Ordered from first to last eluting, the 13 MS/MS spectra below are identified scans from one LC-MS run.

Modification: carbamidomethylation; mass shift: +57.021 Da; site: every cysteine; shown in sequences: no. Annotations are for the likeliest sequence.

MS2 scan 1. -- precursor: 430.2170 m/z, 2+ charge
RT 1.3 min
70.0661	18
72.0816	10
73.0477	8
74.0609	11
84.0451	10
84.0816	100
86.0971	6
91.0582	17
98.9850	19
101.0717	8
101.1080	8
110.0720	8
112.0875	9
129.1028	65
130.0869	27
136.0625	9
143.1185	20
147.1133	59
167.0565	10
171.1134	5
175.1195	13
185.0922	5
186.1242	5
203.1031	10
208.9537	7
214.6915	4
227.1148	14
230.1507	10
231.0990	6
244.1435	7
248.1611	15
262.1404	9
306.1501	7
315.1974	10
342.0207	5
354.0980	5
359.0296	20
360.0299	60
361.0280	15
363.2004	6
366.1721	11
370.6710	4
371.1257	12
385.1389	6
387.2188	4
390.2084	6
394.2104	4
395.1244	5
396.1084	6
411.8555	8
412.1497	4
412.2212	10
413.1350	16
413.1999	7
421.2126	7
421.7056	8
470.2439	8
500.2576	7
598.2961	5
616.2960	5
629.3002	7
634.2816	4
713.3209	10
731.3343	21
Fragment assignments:
ion	m/z
imm. P	70.07
imm. T	74.06
imm. E-H2O	84.05
imm. K-NH3	84.08
a1	101.11
imm. R-NH3	112.09
y1	175.12
y6^2	366.17
y3	390.21
precursor-H2O^2	421.21
precursor-NH3^2	421.71
y5	634.28
y6-H2O	713.32
y6	731.33
Peptide call: KPEDTNR
Conf.: 90%
Chemical formula: C34H58N12O14 | Precursor error: -0.1 ppm | Taxon: Homo sapiens | Order not fixed by the main ion series: E3-D4, T5-N6

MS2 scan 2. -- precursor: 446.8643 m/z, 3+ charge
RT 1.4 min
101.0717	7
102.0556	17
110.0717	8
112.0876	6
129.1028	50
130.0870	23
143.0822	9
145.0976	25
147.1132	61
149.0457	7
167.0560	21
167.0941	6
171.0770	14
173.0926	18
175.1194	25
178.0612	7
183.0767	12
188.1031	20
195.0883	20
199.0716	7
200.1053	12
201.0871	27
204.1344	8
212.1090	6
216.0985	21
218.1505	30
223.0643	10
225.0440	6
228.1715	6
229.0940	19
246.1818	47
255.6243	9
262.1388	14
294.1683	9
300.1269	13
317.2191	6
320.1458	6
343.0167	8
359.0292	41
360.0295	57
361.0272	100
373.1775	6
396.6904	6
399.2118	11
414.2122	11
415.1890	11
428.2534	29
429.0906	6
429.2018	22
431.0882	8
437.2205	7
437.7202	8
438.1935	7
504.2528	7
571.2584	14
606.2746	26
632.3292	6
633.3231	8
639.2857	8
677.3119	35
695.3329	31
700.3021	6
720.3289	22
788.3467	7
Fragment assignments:
ion	m/z
imm. E	102.06
imm. H	110.07
imm. R-NH3	112.09
y1	175.12
b3^2	212.11
b4^2	255.62
b2	294.17
b5^2	320.15
y3	399.21
y5	571.26
b5	639.29
y6	700.30
Peptide call: RHESEEGDSHR
Conf.: 90%
Chemical formula: C51H79N21O22 | Precursor error: +0.2 ppm | Taxon: Homo sapiens | Order not fixed by the main ion series: R1-H2, G7-D8, S9-H10

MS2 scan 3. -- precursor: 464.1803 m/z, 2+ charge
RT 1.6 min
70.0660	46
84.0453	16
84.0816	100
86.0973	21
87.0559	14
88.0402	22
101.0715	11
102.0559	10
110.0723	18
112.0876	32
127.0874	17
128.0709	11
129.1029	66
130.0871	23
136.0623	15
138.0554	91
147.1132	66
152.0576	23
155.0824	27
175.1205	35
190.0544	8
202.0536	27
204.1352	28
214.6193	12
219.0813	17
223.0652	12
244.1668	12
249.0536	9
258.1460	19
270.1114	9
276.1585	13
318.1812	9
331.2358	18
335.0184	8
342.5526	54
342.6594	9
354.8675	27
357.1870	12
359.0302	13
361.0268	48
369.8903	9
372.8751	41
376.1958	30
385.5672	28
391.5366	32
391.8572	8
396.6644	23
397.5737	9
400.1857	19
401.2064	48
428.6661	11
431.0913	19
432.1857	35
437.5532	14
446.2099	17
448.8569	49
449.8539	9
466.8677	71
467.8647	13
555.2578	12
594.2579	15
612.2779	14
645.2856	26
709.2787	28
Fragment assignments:
ion	m/z
imm. E-H2O	84.05
imm. K-NH3	84.08
imm. N	87.06
imm. D	88.04
imm. E	102.06
y1-H2O	129.10
y1-NH3	130.09
y1	147.11
b2-CH4SO	155.08
y2	204.14
b2	219.08
b3-CH4SO	270.11
y3	318.18
y7-CH4SO^2	396.66
y7^2	428.67
precursor-CH4SO^2	432.19
y5	594.26
y6-CH4SO	645.29
y6	709.28
Peptide call: AM[Oxidation]DEM[Oxidation]NGK
Conf.: 90%
Chemical formula: C34H58N10O16S2 | Precursor error: -1.4 ppm | Taxon: Homo sapiens | Order not fixed by the main ion series: E4-M5

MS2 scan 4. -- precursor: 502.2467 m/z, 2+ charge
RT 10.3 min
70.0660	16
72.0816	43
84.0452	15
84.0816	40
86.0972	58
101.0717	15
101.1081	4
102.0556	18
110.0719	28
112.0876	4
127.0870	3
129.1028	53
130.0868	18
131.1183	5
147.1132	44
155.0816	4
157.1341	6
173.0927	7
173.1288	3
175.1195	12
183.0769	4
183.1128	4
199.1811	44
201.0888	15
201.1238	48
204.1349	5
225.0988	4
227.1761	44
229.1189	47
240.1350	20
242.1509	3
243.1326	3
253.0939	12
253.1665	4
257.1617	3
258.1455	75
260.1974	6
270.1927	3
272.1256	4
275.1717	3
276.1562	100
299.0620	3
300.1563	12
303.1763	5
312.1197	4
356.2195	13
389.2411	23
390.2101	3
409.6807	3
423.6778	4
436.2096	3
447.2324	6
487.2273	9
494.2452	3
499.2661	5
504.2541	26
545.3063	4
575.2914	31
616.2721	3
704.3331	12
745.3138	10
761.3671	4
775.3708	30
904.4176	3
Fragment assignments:
ion	m/z
imm. V	72.08
imm. E-H2O	84.05
imm. E	102.06
imm. R-NH3	112.09
y1	175.12
a2	201.12
b2	229.12
AEA internal	272.13
b3	300.16
y3	303.18
y4	390.21
y5	447.23
y6-NH3	487.23
y6	504.25
y7	575.29
y8	704.33
y9	775.37
y10	904.42
Peptide call: VEAEAGGSGAR
Conf.: 90%
Chemical formula: C39H66N14O17 | Precursor error: +5.8 ppm | Taxon: Homo sapiens | Order not fixed by the main ion series: G9-A10

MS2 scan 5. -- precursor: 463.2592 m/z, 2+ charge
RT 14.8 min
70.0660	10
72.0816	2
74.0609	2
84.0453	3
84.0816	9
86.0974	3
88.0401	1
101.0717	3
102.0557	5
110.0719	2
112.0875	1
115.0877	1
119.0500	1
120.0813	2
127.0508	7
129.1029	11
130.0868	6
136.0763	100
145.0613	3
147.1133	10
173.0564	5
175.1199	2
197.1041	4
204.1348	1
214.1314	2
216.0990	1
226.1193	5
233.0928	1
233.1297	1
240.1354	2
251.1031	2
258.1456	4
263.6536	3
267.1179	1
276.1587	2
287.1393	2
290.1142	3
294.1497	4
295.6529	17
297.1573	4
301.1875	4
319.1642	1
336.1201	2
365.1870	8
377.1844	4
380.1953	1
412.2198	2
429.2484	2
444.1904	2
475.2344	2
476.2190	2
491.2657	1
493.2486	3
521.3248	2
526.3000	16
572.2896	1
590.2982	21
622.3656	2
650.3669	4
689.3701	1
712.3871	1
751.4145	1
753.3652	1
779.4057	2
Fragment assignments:
ion	m/z
imm. P	70.07
imm. E-H2O	84.05
imm. K-NH3	84.08
imm. L/I	86.10
imm. E	102.06
imm. R-NH3	112.09
y1-H2O	129.10
y1-NH3	130.09
y1	147.11
b2-NH3	197.10
b2	214.13
y2-H2O	258.15
y2	276.16
b5	521.32
b6	650.37
y6	712.39
a7	751.41
b7	779.41
Peptide call: GRPPLEEK
Conf.: 90%
Chemical formula: C40H68N12O13 | Precursor error: +1.0 ppm | Taxon: Homo sapiens | Order not fixed by the main ion series: G1-R2, P3-L5
Likely co-fragmented peptide: GDYPQAM[Oxidation]K [z=2] - b2 173.06, y2 294.15, b3 336.12, y3 365.19, y4 493.25, y5 590.30, y6 753.37

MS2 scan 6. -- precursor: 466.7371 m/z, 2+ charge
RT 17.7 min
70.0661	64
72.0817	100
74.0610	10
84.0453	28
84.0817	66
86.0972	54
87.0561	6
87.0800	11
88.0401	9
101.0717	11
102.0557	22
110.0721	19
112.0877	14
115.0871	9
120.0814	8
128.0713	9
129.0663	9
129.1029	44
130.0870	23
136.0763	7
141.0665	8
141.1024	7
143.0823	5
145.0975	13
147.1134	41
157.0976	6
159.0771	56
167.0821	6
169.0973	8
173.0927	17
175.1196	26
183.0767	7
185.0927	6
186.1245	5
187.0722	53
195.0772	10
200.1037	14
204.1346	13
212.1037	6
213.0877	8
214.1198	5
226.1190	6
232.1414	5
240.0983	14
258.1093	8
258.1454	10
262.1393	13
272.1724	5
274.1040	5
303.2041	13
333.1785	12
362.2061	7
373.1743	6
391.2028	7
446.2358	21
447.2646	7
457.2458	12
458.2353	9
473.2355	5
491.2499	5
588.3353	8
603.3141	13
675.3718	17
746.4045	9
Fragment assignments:
ion	m/z
imm. V	72.08
imm. E-H2O	84.05
imm. K-NH3	84.08
a1	88.04
imm. E	102.06
y1-H2O	129.10
y1-NH3	130.09
y1	147.11
a2	159.08
y2-H2O	186.12
b2	187.07
y2	204.13
b3-H2O	240.10
b3	258.11
SGE internal	274.10
y3	303.20
SGEV internal	373.17
y6	588.34
y7	675.37
y8	746.40
Peptide call: DAASGEVVGK
Conf.: 99%
Chemical formula: C38H65N11O16 | Precursor error: -1.5 ppm | Taxon: Homo sapiens | Order not fixed by the main ion series: D1-A2, G5-V7

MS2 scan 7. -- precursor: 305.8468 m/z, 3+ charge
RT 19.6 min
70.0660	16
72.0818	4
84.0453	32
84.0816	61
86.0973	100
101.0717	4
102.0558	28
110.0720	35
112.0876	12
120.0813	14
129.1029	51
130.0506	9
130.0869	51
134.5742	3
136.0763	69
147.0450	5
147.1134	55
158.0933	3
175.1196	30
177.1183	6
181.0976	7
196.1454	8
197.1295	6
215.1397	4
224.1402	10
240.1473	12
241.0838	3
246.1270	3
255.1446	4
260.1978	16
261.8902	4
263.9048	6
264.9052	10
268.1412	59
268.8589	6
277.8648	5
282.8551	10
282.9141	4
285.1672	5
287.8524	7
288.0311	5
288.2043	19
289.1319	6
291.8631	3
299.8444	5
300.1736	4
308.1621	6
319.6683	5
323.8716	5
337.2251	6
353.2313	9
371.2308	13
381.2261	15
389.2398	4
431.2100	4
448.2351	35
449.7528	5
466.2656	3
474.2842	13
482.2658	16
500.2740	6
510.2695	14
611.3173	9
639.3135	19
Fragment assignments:
ion	m/z
imm. E-H2O	84.05
imm. K-NH3	84.08
imm. L/I	86.10
a1	101.07
imm. E	102.06
imm. R-NH3	112.09
y1-H2O	129.10
y1-NH3	130.09
b2-NH3^2	134.57
y1	147.11
b4-H2O^2	255.14
y2	260.20
b2-NH3	268.14
b2	285.17
precursor-H2O^3	299.84
precursor-NH3^3	300.17
b5-H2O^2	319.67
y3-H2O	371.23
b3-NH3	381.23
y3	389.24
y4-H2O	500.27
b4-NH3	510.27
b5-NH3	639.31
Peptide call: QRLEELK
Conf.: 95%
Chemical formula: C39H70N12O13 | Precursor error: +0.0 ppm | Order not fixed by the main ion series: Q1-R2, L3-E4

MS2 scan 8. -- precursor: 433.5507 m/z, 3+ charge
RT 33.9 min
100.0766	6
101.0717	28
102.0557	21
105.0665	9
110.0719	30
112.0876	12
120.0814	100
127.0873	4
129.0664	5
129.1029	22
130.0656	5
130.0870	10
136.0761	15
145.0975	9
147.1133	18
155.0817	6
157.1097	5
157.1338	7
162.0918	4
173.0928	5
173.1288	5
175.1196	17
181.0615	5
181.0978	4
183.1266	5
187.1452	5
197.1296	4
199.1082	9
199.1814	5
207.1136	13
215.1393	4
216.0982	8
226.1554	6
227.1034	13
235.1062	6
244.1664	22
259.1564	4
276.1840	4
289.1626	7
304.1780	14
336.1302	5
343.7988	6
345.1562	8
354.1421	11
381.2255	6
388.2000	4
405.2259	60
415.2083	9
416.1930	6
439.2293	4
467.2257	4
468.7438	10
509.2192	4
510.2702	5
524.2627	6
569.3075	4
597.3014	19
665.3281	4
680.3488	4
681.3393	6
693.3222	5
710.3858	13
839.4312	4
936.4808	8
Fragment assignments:
ion	m/z
imm. Q	101.07
imm. E	102.06
imm. H	110.07
imm. F	120.08
y1-H2O	129.10
y1-NH3	130.09
y1	147.11
PE-CO internal	199.11
a2	207.11
SQ internal	216.10
y2-H2O	226.16
PE internal	227.10
b2	235.11
y2	244.17
SEH-H2O internal	336.13
b3-H2O	345.16
SEH internal	354.14
y3	381.23
LSEH internal	467.23
y8^2	468.74
y4	510.27
y9-NH3^2	524.26
y5	597.30
PELSEH internal	693.32
y6	710.39
y7	839.43
y8	936.48
Peptide call: FSQPELSEHPK
Conf.: 99%
Chemical formula: C58H87N15O19 | Precursor error: +0.0 ppm | Taxon: Homo sapiens | Order not fixed by the main ion series: F1-S2

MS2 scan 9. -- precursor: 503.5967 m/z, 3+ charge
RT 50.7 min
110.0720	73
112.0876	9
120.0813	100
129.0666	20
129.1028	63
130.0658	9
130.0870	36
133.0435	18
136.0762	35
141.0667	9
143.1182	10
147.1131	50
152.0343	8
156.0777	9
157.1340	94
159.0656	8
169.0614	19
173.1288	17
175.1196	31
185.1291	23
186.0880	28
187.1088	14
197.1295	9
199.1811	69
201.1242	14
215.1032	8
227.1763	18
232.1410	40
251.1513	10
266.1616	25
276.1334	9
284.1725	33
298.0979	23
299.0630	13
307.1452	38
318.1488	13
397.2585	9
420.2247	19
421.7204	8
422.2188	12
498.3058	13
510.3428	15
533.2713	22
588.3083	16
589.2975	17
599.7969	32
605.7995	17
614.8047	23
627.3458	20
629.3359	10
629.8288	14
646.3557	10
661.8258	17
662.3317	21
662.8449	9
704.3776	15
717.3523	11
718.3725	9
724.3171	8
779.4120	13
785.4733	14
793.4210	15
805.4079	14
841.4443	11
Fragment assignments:
ion	m/z
imm. H	110.07
imm. F	120.08
y1-H2O	129.10
y1-NH3	130.09
imm. C(cam)	133.04
y1	147.11
b2-NH3	169.06
b2	186.09
y2-H2O	266.16
y2	284.17
y3	397.26
y4	510.34
b6	724.32
y6	785.47
Peptide call: GQCHLQFQLIHK
Conf.: 99%
Chemical formula: C67H105N21O17S | Precursor error: -2.3 ppm | Taxon: Homo sapiens | Order not fixed by the main ion series: G1-Q2, C3-Q6, F7-Q8

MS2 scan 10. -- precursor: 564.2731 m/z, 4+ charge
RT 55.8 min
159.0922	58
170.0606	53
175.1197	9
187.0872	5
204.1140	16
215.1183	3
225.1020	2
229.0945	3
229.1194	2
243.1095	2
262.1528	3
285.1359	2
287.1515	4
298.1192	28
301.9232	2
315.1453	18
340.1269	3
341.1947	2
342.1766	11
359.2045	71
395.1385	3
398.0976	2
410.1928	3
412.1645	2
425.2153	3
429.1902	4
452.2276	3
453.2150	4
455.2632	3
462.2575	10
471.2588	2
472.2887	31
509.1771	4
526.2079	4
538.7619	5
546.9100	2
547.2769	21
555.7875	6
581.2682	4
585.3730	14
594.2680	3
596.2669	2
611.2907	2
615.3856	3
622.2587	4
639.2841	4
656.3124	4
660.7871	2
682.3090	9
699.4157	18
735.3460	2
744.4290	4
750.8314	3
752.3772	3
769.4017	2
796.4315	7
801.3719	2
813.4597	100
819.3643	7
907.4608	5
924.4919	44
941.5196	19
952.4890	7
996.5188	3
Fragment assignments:
ion	m/z
y1	175.12
y6^2	410.19
y3	452.23
y4	581.27
y10-H2O^2	596.27
y11-NH3^2	660.79
y12^2	750.83
y6-H2O	801.37
Peptide call: KVELFHYQDGAFHTEYNR
Conf.: 90%
Chemical formula: C103H144N28O30 | Precursor error: +1.3 ppm | Taxon: Homo sapiens | Order not fixed by the main ion series: K1-H6, Y7-F12, H13-T14, Y16-N17
Likely co-fragmented peptide: WQNNLLPSR [z=2] - y2 262.15, b2 315.15, y3 359.20, b3 429.19, y4 472.29, y5 585.37, y6 699.42, b6 769.40, y7 813.46, y8 941.52

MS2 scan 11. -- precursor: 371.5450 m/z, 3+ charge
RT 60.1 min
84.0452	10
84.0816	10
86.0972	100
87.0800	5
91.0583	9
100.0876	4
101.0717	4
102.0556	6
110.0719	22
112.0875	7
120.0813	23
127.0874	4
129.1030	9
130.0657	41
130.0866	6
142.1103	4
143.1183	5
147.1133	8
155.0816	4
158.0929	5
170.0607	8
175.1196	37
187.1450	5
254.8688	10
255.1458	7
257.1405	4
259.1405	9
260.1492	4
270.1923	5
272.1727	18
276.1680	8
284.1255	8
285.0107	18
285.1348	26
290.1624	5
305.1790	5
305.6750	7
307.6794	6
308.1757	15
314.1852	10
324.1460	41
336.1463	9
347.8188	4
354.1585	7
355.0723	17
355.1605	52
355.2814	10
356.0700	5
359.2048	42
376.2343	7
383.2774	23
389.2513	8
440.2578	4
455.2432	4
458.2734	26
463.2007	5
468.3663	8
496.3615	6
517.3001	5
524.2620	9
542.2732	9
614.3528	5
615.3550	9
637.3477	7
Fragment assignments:
ion	m/z
imm. L/I	86.10
imm. H	110.07
imm. R-NH3	112.09
imm. F	120.08
a2	143.12
y1-NH3	158.09
y1	175.12
y2-NH3	255.15
HF-CO internal	257.14
y2	272.17
HF internal	285.13
b3-H2O	290.16
b3	308.18
y3	359.20
b4	455.24
y4	458.27
b5-H2O	524.26
b5	542.27
b6-H2O	637.35
Peptide call: GIHFSIVSPR
Conf.: 99%
Chemical formula: C51H81N15O13 | Precursor error: -0.6 ppm | Taxon: Homo sapiens | Order not fixed by the main ion series: G1-H3

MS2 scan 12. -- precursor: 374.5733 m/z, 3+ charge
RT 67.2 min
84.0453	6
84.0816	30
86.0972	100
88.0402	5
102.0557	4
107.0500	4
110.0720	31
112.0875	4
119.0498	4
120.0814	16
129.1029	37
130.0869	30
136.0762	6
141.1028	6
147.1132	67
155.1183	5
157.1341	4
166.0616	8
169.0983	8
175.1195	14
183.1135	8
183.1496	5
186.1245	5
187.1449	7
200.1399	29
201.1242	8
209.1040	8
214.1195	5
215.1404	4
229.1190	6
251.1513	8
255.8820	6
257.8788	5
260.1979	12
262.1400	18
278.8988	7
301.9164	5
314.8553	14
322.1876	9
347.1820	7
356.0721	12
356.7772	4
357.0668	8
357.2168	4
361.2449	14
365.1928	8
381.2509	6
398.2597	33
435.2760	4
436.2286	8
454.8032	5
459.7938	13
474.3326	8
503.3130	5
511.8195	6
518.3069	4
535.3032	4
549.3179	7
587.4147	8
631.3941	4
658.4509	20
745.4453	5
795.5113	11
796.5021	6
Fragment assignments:
ion	m/z
imm. K-NH3	84.08
imm. L/I	86.10
imm. H	110.07
y1-H2O	129.10
y1-NH3	130.09
y1	147.11
a2	186.12
IT-CO internal	187.14
HA internal	209.10
b2	214.12
IT internal	215.14
IH internal	251.15
y2	260.20
IHA internal	322.19
y3	361.24
NIH internal	365.19
y7^2	398.26
IHAI internal	435.28
NIHA internal	436.23
y8^2	454.80
y4	474.33
y9-NH3^2	503.31
y9^2	511.82
b5	535.30
y5	587.41
y6	658.45
y7	795.51
Peptide call: VNIHAIITLK
Conf.: 99%
Chemical formula: C52H92N14O13 | Precursor error: +1.1 ppm | Taxon: Homo sapiens | Order not fixed by the main ion series: none

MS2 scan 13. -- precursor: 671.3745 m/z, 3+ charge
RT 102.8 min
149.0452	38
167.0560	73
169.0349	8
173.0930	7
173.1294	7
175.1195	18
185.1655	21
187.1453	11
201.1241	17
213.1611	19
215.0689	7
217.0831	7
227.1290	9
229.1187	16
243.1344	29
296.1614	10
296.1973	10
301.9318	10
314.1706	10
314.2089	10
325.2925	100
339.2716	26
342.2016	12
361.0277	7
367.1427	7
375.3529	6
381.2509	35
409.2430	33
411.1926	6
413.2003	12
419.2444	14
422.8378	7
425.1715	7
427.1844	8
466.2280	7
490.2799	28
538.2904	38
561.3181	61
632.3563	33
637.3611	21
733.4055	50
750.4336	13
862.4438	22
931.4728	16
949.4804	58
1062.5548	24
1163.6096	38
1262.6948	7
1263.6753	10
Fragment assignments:
ion	m/z
TA internal	173.09
VT-CO internal	173.13
y1	175.12
VI-CO internal	185.17
VT internal	201.12
VI internal	213.16
SE internal	217.08
EV internal	229.12
LE internal	243.13
b3	296.16
IVT-H2O internal	296.20
ALE internal	314.17
IVT internal	314.21
LEV internal	342.20
a4	381.25
b4	409.24
y3	419.24
y4	490.28
b5	538.29
y5	561.32
y6	632.36
b6	637.36
y7	733.41
b7	750.43
y8	862.44
y9-H2O	931.47
y9	949.48
y10	1062.55
y11	1163.61
y12	1262.69
Peptide call: [Gln->pyro-Glu]-QLALEVIVTLSETAAAMLR
Conf.: 99%
Chemical formula: C89H154N22O28S | Precursor error: -0.3 ppm | Taxon: Homo sapiens | Order not fixed by the main ion series: Q1-A3, M17-L18

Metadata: Organism: Homo sapiens. Digestion: trypsin. Dissociation method: HCD.